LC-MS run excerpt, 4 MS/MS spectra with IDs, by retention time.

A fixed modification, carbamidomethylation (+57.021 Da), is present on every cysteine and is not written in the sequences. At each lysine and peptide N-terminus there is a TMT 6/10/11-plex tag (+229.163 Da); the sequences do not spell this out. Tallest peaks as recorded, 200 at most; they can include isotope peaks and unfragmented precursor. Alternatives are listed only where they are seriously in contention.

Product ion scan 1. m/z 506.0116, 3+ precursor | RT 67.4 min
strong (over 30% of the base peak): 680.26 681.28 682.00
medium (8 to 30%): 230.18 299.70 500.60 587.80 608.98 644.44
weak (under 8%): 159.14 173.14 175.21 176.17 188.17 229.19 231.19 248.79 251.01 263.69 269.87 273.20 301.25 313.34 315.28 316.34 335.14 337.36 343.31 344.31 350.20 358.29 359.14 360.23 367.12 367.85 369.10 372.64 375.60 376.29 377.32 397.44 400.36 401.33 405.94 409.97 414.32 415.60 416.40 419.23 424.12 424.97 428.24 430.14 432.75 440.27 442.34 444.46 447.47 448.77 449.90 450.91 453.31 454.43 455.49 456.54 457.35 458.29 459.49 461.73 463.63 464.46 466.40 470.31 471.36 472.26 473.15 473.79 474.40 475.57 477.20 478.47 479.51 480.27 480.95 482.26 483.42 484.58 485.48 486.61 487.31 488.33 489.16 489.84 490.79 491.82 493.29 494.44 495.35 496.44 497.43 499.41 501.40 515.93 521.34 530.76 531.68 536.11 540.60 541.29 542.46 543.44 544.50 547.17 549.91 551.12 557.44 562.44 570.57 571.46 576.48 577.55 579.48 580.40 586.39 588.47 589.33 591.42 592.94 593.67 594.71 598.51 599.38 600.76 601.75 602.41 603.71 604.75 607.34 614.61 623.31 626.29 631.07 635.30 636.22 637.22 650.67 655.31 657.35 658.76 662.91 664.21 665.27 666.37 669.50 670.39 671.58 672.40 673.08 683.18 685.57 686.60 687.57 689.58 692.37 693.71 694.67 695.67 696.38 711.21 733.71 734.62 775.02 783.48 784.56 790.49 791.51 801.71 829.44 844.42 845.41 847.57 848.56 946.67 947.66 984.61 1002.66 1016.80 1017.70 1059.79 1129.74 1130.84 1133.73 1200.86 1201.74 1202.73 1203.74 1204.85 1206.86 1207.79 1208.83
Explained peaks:
315.28  a1
343.31  b1
376.29  y1
377.32  y1 M+1
457.35  b2
473.79  y4^2+
530.76  y5^2+
570.57  b3
587.80  y6^2+
Sequences that fit: {"LNIVNKK": 0.90}
Theoretical neutral mass: 1515.0117 Da; Intensity explained: 9%; Measured neutral mass: 1515.013 Da

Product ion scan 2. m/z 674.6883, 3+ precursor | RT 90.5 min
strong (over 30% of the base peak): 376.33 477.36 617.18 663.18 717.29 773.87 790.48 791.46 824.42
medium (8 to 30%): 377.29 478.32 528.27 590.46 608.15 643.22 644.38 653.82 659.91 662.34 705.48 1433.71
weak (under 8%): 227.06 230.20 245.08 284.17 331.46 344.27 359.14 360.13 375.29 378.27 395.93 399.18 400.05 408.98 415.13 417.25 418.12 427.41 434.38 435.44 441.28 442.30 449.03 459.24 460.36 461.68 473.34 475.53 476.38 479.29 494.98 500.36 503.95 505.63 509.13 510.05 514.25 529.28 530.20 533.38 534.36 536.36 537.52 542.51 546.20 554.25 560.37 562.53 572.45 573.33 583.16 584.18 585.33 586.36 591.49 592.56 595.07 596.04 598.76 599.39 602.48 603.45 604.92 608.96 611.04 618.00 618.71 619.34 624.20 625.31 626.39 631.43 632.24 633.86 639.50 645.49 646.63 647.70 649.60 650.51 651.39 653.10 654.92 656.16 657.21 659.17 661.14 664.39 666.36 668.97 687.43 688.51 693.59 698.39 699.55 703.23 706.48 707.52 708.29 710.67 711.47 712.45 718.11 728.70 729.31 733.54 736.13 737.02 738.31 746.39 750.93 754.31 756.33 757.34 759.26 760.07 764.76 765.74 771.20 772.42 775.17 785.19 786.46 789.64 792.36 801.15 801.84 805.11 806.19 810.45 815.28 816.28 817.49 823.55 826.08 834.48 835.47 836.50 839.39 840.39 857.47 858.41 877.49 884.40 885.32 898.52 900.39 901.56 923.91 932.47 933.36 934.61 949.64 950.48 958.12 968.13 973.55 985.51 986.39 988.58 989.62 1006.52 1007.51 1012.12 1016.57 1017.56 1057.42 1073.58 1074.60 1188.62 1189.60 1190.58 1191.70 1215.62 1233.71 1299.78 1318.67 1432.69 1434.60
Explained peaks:
376.33  y1
477.36  y2
478.32  y2 M+1
503.95  y7^2+
528.27  b8-18^2+
533.38  b3
534.36  b3 M+1
572.45  y3-18
573.33  y3-18 M+1
590.46  y3
591.49  y3 M+1
608.15  y9-18^2+ or y9-17^2+
617.18  y9^2+
662.34  b4
687.43  y4-18
705.48  y4
706.48  y4 M+1
717.29  b11^2+
772.42  b5-18
790.48  b5
823.55  y13^2+
834.48  y5
1016.57  b7
1188.62  b9
1432.69  b11
Sequences that fit: {"FGVEQPEGDEDLTK": 0.99}
Theoretical neutral mass: 2021.0359 Da; Intensity explained: 40%; Measured neutral mass: 2021.043 Da

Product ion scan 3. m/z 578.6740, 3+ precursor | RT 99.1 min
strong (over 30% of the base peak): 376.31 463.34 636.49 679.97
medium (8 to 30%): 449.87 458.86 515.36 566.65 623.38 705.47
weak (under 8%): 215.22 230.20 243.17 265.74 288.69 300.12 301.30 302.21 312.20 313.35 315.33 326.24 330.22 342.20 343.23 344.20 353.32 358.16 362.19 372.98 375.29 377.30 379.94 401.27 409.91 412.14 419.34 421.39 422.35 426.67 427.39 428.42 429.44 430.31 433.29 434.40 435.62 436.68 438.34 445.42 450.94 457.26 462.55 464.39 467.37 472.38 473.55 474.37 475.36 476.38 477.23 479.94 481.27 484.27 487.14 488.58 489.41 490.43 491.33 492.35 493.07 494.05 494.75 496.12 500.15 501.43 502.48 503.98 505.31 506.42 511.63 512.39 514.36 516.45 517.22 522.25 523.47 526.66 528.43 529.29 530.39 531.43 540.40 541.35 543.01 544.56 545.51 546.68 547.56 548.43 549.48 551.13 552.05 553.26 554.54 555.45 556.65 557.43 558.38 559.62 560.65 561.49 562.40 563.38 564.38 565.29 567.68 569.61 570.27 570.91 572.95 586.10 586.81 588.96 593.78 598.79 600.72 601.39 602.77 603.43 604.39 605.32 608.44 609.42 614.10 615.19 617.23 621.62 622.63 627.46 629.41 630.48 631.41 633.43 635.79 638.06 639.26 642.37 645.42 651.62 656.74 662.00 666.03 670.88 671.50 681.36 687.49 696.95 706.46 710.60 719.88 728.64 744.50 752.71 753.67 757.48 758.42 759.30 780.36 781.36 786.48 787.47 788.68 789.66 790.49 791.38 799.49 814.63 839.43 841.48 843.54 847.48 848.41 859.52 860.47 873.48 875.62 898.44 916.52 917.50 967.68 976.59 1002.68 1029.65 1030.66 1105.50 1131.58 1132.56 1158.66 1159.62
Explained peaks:
376.31  y1
377.30  y1 M+1
449.87  b7-18^2+
458.86  b7^2+
463.34  y2
464.39  y2 M+1
506.42  b8-18^2+
515.36  b8^2+
558.38  y3-18
570.91  b9-18^2+
627.46  b10-18^2+
630.48  b4
631.41  b4 M+1
636.49  b10^2+
670.88  b11-18^2+
679.97  b11^2+
705.47  y4
706.46  y4 M+1
758.42  b5
759.30  b5 M+1
859.52  b6
860.47  b6 M+1
916.52  b7
917.50  b7 M+1
1029.65  b8
1030.66  b8 M+1
1158.66  b9
1159.62  b9 M+1
Sequences that fit: {"ASELQTGLEISK": 0.99}
Theoretical neutral mass: 1732.9977 Da; Intensity explained: 67%; Measured neutral mass: 1733.000 Da

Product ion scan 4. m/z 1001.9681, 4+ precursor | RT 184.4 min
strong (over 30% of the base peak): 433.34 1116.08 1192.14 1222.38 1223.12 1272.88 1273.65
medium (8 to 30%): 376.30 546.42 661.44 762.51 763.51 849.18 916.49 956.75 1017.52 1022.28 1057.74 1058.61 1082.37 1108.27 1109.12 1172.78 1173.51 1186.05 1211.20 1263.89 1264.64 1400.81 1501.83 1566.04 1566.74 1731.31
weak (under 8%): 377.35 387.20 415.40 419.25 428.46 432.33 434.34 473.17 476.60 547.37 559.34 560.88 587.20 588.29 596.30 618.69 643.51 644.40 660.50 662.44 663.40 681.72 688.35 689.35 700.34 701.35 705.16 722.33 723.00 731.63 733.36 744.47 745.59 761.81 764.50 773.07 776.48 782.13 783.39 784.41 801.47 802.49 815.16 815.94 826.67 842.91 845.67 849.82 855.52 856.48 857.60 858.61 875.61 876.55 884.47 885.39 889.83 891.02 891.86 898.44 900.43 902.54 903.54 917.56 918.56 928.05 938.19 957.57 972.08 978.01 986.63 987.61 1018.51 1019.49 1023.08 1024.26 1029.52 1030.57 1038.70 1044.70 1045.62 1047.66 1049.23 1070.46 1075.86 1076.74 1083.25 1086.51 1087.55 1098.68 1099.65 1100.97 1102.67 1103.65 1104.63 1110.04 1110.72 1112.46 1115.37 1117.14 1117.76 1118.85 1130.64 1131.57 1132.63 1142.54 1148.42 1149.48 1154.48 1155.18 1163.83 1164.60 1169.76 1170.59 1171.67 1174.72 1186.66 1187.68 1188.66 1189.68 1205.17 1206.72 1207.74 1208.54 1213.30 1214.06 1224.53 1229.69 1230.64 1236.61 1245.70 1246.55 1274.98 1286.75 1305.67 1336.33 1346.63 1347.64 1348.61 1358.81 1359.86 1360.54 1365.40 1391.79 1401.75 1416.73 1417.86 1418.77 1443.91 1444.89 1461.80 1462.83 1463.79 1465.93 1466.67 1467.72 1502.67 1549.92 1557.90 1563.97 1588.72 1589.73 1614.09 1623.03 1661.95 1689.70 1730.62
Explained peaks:
376.30  y1
377.35  y1 M+1
433.34  y2
434.34  y2 M+1
546.42  y3
547.37  y3 M+1
643.51  y4-18
661.44  y4
662.44  y4 M+1
744.47  y5-18
745.59  y5-18 M+1
762.51  y5
763.51  y5 M+1
855.52  b7
875.61  y6
876.55  y6 M+1
956.75  b17^2+
986.63  y7-18
987.61  y7-18 M+1
1022.28  b18^2+
1057.74  b19^2+ or y8-18
1108.27  b20^2+
1172.78  b21^2+
1206.72  y9
1207.74  y9 M+1
1222.38  b22^2+
1264.64  a12
1272.88  b23^2+
1461.80  y12
1462.83  y12 M+1
1566.04  b29^2+
1566.74  y28-18^2+
Sequences that fit: {"GADHSSAPPADGDDEEMMATEVTPSAMAELTDLGK": 0.99}
Theoretical neutral mass: 4003.8379 Da; Intensity explained: 39%; Measured neutral mass: 4003.843 Da

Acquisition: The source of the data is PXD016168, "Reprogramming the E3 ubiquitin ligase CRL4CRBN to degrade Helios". Derived from Homo sapiens. Recorded for this sample: run type: fraction series; strain: Jurkat; material: cells; health: T-cell acute lymphoblastic leukemia cell line; time: 4 hours; tmt channels: vehicle (DMSO) x3, ALV1 1 µM, ALV2 1 µM; fraction: 8. Cleavage enzyme: trypsin. Note that the data were acquired on Orbitrap Fusion Lumos with CID fragmentation. MS2 resolution: low (0.5 m/z tolerance).